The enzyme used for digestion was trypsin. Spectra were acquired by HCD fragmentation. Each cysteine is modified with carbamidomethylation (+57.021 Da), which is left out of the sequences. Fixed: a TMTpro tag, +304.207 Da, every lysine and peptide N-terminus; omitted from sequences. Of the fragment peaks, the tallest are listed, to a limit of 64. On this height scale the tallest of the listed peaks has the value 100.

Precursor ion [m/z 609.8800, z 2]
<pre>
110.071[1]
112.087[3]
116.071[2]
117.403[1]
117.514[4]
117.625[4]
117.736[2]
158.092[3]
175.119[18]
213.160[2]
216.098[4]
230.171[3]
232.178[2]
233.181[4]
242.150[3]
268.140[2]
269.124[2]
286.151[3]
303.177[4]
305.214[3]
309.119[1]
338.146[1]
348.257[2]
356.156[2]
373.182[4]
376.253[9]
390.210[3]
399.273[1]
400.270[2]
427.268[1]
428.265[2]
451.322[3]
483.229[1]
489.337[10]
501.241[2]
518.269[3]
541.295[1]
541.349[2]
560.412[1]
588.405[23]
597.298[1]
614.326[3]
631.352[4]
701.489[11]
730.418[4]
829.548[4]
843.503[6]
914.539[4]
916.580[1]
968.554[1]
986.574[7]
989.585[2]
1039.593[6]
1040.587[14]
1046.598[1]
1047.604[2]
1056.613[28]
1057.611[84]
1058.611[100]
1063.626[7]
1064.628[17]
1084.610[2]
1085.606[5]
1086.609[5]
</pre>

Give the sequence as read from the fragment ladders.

Precursor m/z = 609.8800, charge = 2+, neutral mass = 1217.745 Da.

Reading from the C-terminal end, the y series starts at water plus a proton (19.018):
y1 175.119: +156.101 = R
y2 303.177: +128.058 = Q
y3 390.210: +87.033 = S
y4 518.269: +128.059 = Q
y5 631.352: +113.083 = L/I
y6 730.418: +99.066 = V
y7 843.503: +113.085 = L/I
Taking the last y ion from MH+ leaves 375.25 = A with the terminal +304.21

b ions, from the N-terminus, starting at a proton (1.007):
b1 376.253: +375.246 = A with the terminal +304.21
b2 489.337: +113.084 = L/I
b3 588.405: +99.068 = V
b4 701.489: +113.084 = L/I
b5 829.548: +128.059 = Q
b6 916.580: +87.032 = S
The gap from the last b ion to the whole peptide (MH+, less water) is 284.16, which corresponds to a gap that could be Q + R

Assigned peptide ALVLQSQR, theoretical mass 1217.742 Da. Note that the steps do not separate L from I.

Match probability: 99%
Marked peaks: {"175.119": "y1", "303.177": "y2", "390.210": "y3", "518.269": "y4", "631.352": "y5", "730.418": "y6", "843.503": "y7", "376.253": "b1", "489.337": "b2", "588.405": "b3", "701.489": "b4", "829.548": "b5", "916.580": "b6", "158.092": "y1-NH3", "286.151": "y2-NH3", "373.182": "y3-NH3", "501.241": "y4-NH3", "614.326": "y5-NH3", "348.257": "a1", "560.412": "a3", "112.087": "immonium R-NH3", "305.214": "whole tag"}